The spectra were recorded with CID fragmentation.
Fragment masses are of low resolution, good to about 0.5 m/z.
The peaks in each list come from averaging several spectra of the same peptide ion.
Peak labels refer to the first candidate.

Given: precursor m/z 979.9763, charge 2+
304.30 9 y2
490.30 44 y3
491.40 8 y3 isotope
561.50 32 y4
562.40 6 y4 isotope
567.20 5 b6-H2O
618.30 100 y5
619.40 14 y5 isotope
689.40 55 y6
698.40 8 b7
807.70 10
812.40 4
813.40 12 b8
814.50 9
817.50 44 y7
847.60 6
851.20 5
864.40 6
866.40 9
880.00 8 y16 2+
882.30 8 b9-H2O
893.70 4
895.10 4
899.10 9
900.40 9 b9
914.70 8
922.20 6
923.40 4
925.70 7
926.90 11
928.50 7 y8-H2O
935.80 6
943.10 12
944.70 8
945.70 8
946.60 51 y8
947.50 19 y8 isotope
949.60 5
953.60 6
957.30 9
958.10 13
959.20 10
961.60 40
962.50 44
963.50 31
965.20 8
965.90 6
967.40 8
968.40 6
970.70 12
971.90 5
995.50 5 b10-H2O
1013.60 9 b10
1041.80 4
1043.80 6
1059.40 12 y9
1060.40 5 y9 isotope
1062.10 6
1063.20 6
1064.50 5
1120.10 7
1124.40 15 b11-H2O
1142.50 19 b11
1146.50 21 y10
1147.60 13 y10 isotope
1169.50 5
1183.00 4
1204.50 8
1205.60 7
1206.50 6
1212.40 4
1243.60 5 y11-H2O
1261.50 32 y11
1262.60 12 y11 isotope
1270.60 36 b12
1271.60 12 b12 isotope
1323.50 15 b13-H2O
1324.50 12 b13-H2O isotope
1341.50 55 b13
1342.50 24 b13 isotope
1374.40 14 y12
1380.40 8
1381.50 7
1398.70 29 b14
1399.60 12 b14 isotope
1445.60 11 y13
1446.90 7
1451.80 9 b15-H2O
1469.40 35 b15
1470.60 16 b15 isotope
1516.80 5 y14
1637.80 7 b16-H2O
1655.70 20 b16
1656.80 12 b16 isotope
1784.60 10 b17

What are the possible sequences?
EALEAALDSLEQAGAWER
P(correct): 99%